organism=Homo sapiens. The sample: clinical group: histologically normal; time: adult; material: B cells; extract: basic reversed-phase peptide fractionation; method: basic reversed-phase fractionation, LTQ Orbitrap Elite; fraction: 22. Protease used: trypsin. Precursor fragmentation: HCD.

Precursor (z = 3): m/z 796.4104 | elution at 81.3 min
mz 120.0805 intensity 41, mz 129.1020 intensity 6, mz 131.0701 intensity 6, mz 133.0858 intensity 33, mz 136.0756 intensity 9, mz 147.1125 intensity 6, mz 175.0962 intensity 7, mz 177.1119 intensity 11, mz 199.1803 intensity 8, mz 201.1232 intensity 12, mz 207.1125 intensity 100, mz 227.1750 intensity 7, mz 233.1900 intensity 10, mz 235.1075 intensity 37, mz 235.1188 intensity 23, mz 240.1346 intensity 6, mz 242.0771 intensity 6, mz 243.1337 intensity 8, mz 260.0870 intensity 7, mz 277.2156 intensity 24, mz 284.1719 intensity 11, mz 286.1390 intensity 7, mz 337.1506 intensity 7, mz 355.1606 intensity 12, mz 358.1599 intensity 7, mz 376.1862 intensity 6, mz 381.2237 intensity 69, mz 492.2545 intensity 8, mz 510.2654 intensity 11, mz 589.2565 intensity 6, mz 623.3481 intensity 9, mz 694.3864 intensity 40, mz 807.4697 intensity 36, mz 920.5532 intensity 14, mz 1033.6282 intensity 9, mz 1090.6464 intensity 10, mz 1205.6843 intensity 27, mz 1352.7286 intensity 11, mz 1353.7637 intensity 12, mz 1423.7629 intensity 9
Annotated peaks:
  120.08 F immonium
  129.10 y1-H2O
  147.11 y1
  199.18 internal LL-CO
  201.12 internal SL
  207.11 a2
  227.18 internal LL
  235.11 b2
  235.12 internal PH
  242.08 internal DGS-H2O
  243.13 internal LE
  260.09 internal DGS
  284.17 y2
  286.14 internal LDG
  358.16 internal LED
  376.19 internal FLD
  381.22 y3
  492.25 y4-H2O
  510.27 y4
  589.26 b6-H2O
  623.35 y5
  694.39 y6
  807.47 y7
  920.55 y8
  1033.63 y9
  1205.68 y11
Interpretation: SFLDGSLEDAFN(deam)GLLLALEPHK
Estimated probability: 99%
PTMs: deamidation on N12 | Elemental formula: C109H167N25O35 | Monoisotopic mass: 2386.2056 Da | Error: +1.6 ppm | Bond coverage: 11 of 21 | Species: Homo sapiens | Observed mass: 2386.209 Da | Stretches of unproven order: S1-F2, L3-F11, N12-G13